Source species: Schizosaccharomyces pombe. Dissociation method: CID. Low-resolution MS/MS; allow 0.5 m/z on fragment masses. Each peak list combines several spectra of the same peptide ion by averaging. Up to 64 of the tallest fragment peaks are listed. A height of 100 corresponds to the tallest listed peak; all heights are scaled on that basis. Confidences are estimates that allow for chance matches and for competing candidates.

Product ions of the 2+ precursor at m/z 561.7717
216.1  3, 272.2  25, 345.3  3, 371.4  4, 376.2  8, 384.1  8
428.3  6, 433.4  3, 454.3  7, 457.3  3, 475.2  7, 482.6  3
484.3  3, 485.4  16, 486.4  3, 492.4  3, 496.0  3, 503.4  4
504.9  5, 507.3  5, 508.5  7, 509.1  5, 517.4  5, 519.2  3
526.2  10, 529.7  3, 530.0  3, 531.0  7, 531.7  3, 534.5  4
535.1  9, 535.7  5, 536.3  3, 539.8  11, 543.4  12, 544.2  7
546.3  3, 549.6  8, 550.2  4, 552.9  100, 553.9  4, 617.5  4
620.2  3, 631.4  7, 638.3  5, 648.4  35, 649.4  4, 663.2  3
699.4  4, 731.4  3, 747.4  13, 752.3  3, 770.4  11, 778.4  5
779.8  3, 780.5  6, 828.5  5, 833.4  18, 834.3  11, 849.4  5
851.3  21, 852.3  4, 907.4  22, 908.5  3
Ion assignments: 216.1: b2 | 272.2: y2 | 371.4: y3 | 376.2: b3 | 428.3: y4 | 457.3: b4-H2O | 475.2: b4 | 485.4: y5 | 486.4: y5 isotope | 552.9: prec-H2O++ | 620.2: b5-H2O | 638.3: b5 | 648.4: y6 | 649.4: y6 isotope | 747.4: y7 | 752.3: b7 | 833.4: b8-H2O | 834.3: b8-H2O isotope | 851.3: b8 | 852.3: b8 isotope | 907.4: y8 | 908.5: y8 isotope
Matches:
1. NTC(+57.02)VYGGVPR: 99%
Modified residues: carbamidomethylation on C3; Calculated mass: 1121.5288 Da; Species: Schizosaccharomyces pombe; Order taken from the database: N1-T2, P9-R10